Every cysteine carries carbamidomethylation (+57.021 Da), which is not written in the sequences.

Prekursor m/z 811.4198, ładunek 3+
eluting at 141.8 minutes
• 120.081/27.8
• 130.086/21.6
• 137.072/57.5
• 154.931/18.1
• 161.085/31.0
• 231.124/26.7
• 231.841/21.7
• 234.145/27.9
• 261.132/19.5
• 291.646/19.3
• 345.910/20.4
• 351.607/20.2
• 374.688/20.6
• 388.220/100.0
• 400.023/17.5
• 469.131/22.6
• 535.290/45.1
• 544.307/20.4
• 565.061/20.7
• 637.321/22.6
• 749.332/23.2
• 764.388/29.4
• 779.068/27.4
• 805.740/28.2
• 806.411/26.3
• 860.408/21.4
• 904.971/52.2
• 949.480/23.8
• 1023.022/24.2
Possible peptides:
1. PPVSNEPALPNNDRPLWFPGSK 90%
Elemental formula: C111H166N30O32
Matched intensity: 51%
Protein match: Chlorophyll a-b binding protein, chloroplastic (LOC112287759, A0A2K1K0C7)
Residues: 52-73
Protein's organism: Physcomitrium patens
Neutral mass: 2431.238 Da
Termini: one end was not made by the enzyme
Stretches of unproven order: P2-E6, P7-L9, P10-D13, R14-W17, P19-G20, S21-K22
Explained peaks:
m/z 120.081: Imm-F
m/z 130.086: y1-NH3
m/z 234.145: y2
m/z 388.220: y4
m/z 535.290: y5
m/z 544.307: y9++
m/z 764.388: y13++
m/z 779.068: y21+++
m/z 805.740: parent-NH3+++
m/z 904.971: y16++
m/z 949.480: b17++
m/z 1023.022: b18++

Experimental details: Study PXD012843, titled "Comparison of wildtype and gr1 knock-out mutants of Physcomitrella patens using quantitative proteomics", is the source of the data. Material from Physcomitrium patens was analysed. Sample details: material: protonema; treatment: high light; time: 1 h; mixed genotypes: wild type background (plastid roGFP2 sensor line) and gr1 knockout. The proteins were cleaved with trypsin. Tandem mass spectra were obtained on Q Exactive by means of HCD fragmentation.